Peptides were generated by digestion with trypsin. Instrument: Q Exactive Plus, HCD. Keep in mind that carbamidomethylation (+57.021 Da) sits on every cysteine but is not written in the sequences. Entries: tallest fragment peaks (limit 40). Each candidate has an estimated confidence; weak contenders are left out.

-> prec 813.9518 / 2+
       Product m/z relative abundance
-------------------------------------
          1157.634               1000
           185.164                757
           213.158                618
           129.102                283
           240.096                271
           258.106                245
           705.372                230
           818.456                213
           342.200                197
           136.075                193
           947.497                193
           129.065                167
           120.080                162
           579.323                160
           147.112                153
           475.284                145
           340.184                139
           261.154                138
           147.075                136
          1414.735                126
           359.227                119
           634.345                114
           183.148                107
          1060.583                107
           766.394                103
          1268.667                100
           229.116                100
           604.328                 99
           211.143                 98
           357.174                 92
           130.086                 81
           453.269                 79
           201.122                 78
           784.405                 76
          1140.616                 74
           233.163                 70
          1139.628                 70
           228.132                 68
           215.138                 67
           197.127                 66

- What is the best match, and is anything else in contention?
  IVEQPLELTETLNK (0.99)

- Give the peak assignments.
  129.102 (y1-H2O), 130.086 (y1-NH3), 147.112 (y1), 183.148 (internal-PL-CO), 185.164 (a2), 197.127 (internal-LT-H2O), 201.122 (internal-VE-CO), 211.143 (internal-PL), 213.158 (b2), 215.138 (internal-LT), 228.132 (internal-LN), 229.116 (internal-VE), 240.096 (internal-EQ-H2O), 258.106 (internal-EQ), 261.154 (y2), 340.184 (internal-PLE), 342.200 (b3), 357.174 (internal-VEQ), 453.269 (internal-PLEL), 475.284 (y4), 579.323 (y10++), 604.328 (y5), 634.345 (y11-H2O++), 705.372 (y6), 818.456 (y7), 947.497 (y8), 1060.583 (y9), 1139.628 (y10-H2O), 1140.616 (y10-NH3), 1157.634 (y10), 1268.667 (y11-NH3), 1414.735 (y12)

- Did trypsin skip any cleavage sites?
  No, none.

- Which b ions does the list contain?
  b2 and b3.

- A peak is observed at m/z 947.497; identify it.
  m/z 947.497 is identified as y8, representing the last 8 residues (ELTETLNK), charge 1+.

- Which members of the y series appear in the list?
  y1, y2, y4, y5, y6, y7, y8, y9, y10 and y12.